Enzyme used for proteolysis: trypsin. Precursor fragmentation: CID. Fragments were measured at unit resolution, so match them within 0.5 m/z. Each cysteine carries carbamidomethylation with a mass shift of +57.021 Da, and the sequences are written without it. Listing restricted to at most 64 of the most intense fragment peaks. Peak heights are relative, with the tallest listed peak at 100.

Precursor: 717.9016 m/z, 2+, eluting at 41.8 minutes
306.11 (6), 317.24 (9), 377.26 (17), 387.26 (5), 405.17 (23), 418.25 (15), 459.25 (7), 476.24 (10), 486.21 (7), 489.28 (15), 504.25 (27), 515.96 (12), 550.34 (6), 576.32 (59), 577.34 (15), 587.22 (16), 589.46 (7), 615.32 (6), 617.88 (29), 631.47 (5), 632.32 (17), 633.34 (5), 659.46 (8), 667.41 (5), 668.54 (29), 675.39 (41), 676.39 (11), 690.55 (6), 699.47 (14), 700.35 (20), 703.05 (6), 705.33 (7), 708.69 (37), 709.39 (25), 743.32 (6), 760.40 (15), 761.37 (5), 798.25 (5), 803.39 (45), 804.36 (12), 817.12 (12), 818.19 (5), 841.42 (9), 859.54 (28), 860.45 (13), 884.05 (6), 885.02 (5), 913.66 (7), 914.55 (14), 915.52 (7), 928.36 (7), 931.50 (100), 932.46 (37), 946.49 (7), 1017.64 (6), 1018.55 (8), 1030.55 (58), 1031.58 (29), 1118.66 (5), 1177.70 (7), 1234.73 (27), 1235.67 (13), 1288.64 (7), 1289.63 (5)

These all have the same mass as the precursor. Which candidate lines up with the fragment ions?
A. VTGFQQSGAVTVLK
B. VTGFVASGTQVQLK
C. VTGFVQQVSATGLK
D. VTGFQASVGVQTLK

Answer: C

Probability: 99%
Ion assignments: 317.24 (y3), 377.26 (a4), 387.26 (b4-H2O), 405.17 (b4), 418.25 (y4), 476.24 (a5), 486.21 (b5-H2O), 489.28 (y5), 504.25 (b5), 515.96 (y10++), 576.32 (y6), 577.34 (y6 M+1), 589.46 (y11++), 615.32 (b6-NH3), 617.88 (y12++), 632.32 (b6), 633.34 (b6 M+1), 668.54 (y13++), 675.39 (y7), 676.39 (y7 M+1), 708.69 (precursor-H2O++), 743.32 (b7-NH3), 760.40 (b7), 761.37 (b7 M+1), 803.39 (y8), 804.36 (y8 M+1), 841.42 (b8-H2O), 859.54 (b8), 860.45 (b8 M+1), 914.55 (y9-NH3), 915.52 (y9-NH3 M+1), 931.50 (y9), 932.46 (y9 M+1), 946.49 (b9), 1017.64 (b10), 1030.55 (y10), 1031.58 (y10 M+1), 1118.66 (b11), 1177.70 (y11), 1234.73 (y12), 1235.67 (y12 M+1), 1288.64 (b13), 1289.63 (b13 M+1)